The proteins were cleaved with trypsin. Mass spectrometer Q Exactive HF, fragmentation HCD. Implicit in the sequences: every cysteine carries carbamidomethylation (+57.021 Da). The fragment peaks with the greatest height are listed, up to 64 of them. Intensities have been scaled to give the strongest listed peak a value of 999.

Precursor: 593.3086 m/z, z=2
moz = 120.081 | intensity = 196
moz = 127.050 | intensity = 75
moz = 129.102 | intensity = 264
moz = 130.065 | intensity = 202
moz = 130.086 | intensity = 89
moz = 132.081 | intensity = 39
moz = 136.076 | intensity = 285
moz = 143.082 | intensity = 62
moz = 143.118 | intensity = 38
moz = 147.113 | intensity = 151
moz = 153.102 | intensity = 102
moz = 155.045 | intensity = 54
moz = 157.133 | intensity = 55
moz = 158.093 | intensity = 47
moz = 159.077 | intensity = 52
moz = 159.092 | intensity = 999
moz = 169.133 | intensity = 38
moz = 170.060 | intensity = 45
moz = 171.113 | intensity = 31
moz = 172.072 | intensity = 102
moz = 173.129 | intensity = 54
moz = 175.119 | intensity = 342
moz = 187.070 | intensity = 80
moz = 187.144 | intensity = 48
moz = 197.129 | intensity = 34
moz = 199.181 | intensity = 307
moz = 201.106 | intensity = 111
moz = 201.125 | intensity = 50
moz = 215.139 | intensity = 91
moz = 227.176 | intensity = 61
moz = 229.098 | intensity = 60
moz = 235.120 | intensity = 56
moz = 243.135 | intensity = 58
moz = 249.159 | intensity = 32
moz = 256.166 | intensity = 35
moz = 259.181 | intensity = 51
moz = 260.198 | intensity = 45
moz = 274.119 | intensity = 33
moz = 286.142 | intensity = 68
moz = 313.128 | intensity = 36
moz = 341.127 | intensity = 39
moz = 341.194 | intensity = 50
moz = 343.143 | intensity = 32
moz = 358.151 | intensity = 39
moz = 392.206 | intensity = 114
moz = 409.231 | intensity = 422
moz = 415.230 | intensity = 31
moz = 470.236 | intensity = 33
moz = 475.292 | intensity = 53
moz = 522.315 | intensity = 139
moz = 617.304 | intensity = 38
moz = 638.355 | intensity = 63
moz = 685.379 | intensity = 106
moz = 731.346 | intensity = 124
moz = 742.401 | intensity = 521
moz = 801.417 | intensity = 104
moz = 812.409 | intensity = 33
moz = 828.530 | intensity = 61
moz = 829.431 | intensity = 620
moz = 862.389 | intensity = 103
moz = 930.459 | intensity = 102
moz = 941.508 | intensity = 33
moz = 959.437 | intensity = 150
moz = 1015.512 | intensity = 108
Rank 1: LIPMNFEGHK 99%
Chemical formula: C54H84N14O14S
Precursor error: +1.2 ppm
Intensity explained: 20%
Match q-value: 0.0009
Precursor neutral mass: 1184.603 Da
Annotation: 120.08 -> imm F, 129.10 -> y1-H2O, 130.09 -> y1-NH3, 147.11 -> y1, 199.18 -> a2, 227.18 -> b2, 341.19 -> y3, 470.24 -> y4, 617.30 -> y5, 731.35 -> y6, 862.39 -> y7, 959.44 -> y8
Probable co-eluting peptide: GNWSGYLPHR, charge 2, m/z 593.79; its peaks: 172.07 -> b2, 175.12 -> y1, 358.15 -> b3, 409.23 -> y3, 522.32 -> y4, 685.38 -> y5, 742.40 -> y6, 829.43 -> y7, 1015.51 -> y8